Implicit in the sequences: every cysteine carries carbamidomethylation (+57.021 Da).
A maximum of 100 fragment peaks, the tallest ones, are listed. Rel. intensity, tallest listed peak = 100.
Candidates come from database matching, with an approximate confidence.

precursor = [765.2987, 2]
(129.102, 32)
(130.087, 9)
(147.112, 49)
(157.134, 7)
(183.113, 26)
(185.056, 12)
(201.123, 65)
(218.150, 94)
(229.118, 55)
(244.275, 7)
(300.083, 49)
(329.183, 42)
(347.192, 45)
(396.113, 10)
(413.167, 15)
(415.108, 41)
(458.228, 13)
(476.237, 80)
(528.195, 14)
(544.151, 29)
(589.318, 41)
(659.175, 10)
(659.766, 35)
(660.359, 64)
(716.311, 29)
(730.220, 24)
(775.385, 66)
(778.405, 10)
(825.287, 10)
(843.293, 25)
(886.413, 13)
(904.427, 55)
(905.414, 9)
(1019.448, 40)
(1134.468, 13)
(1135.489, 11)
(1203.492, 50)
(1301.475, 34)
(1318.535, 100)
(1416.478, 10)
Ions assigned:
1318.535 y12-H3PO4
218.150 y2
476.237 y4
775.385 y7
201.123 a2
660.359 y6
904.427 y8
229.118 b2
1203.492 y11-H3PO4
147.112 y1
347.192 y3
329.183 y3-H2O
589.318 y5
1019.448 y9
659.766 y12-H3PO4 2+
1301.475 y11
129.102 y1-H2O
716.311 p-H3PO4 2+
843.293 b8-H3PO4
413.167 b4-H3PO4
528.195 b5-H3PO4
886.413 y8-H2O
458.228 y4-H2O
1134.468 y10
396.113 b3
1416.478 y12
130.087 y1-NH3
ID: IDS[+79.9663]DDEDALEEAK
ID confidence: confident, 99%
PTMs: phosphorylation on S3
Elemental formula: C58H93N14O32P
Calculated mass: 1528.5818 Da
Cleavages seen: 12 of 12

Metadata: The sample material stems from Caenorhabditis elegans. Conditions of this sample: material: whole animals, neuronal proteins labelled by TurboID; genotype: pkc-1(nj3) loss of function; pan-neuronal TurboID; time: young adult; extract: streptavidin-enriched proteins, phosphopeptides. Protease: trypsin. The peptide ions were fragmented by HCD; the mass spectrometer was Q Exactive HF.